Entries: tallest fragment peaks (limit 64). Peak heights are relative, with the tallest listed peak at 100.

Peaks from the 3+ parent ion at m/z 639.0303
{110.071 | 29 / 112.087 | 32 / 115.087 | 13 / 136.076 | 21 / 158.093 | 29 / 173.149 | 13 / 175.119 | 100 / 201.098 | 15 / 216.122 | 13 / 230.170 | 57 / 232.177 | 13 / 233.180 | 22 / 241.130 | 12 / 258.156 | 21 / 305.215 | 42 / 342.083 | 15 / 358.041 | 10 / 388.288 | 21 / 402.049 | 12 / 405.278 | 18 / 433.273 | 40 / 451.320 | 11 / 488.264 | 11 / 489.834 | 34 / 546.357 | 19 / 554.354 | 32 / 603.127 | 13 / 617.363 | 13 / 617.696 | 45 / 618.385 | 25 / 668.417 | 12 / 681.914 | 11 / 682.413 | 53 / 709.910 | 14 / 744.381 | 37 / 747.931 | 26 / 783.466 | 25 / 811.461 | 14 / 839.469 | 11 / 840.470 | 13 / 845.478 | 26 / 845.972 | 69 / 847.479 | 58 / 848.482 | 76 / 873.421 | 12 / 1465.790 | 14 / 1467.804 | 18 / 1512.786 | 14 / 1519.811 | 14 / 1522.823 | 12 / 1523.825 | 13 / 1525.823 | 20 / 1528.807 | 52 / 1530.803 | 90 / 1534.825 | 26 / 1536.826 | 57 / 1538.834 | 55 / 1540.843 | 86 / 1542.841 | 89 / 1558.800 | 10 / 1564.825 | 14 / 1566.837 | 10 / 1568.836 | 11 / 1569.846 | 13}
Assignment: (tmtpro)-QLK(tmtpro)EQQMVM(ox)R
Probability correct: 0.65
Other possibilities: (tmtpro)-QLK(tmtpro)EQQM(ox)VMR (0.35)
These differ only in where the modification sits.
Measured neutral mass: 1914.069 Da
What each peak is, taking the likeliest candidate:
Imm-R-NH3	112.087
y1-NH3+	158.093
y1+	175.119
y2-CH4SO+	258.156
tag ion	305.215
a1+	405.278
b1+	433.273
y4-CH4SO+	488.264
b3++	489.834
b2+	546.357
b4++	554.354
parent-CH4SO+++	617.696
b5++	618.385
b6++	682.413
y6-CH4SO+	744.381
b7++	747.931
y7-CH4SO+	873.421
y9-NH3+	1465.790

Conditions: This sample is of Homo sapiens origin. Conditions of this sample: strain: LNCaP; material: nuclear lysate. Protease for the digest: trypsin. MS/MS on Orbitrap Exploris 480, fragmentation by HCD.